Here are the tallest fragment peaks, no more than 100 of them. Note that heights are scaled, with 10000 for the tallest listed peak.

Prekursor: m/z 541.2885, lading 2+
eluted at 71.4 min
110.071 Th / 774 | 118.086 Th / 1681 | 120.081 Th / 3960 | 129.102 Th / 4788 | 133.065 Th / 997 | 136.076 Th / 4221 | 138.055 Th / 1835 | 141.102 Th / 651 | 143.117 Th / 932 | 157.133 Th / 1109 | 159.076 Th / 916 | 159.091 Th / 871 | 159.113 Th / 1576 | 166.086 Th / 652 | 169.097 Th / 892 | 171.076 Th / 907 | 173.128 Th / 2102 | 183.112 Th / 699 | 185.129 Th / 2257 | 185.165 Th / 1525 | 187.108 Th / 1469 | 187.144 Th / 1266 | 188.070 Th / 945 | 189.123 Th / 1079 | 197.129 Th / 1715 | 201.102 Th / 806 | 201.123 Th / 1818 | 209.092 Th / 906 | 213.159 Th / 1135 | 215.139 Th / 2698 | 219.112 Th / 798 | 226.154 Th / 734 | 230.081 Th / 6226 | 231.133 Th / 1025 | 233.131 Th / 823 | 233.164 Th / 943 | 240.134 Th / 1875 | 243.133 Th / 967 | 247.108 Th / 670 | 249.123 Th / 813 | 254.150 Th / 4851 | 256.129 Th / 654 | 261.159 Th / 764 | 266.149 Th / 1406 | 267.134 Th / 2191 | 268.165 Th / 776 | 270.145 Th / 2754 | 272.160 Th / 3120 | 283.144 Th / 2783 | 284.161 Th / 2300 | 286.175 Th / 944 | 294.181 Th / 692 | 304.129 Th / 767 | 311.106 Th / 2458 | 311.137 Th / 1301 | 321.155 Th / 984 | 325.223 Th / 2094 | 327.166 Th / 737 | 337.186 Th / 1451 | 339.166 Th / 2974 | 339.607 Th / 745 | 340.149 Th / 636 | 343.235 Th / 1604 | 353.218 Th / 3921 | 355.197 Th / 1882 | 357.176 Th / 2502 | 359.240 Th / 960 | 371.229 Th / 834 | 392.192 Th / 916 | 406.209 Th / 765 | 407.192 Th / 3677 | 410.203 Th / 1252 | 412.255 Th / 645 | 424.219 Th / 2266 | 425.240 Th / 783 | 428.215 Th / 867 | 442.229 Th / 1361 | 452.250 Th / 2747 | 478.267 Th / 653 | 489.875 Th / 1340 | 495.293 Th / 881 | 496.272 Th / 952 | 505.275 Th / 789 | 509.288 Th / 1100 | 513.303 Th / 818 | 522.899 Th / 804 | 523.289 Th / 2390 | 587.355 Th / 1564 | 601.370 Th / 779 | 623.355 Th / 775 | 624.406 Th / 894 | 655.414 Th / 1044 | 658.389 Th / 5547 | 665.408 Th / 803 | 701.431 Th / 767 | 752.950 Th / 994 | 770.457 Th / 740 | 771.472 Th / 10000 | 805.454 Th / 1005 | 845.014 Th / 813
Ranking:
- YM[+15.9949]LGLEARL, good, 90%
Modified residues: oxidation on M2; Chemical formula: C48H80N12O14S; Calculated mass: 1080.5638 Da; Share of listed intensity explained: 16%; Cleavages seen: 4 of 8; Neutral mass: 1080.562 Da; Order taken from the database: Y1-M2, L5-E6, A7-L9
Ions assigned:
y_3	359.240
y_5	601.370
y_6	658.389
y_7	771.472
b_2	311.106
b_2-CH4SO	247.108
precursor-CH4SO²⁺	509.288
imm(Y)	136.076

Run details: The sample was taken from Homo sapiens. Recorded for this sample: extract: HLA-I bound peptides (immunoprecipitation). There was no protease digestion in this experiment. How were the spectra acquired? On Orbitrap Fusion Lumos, using HCD.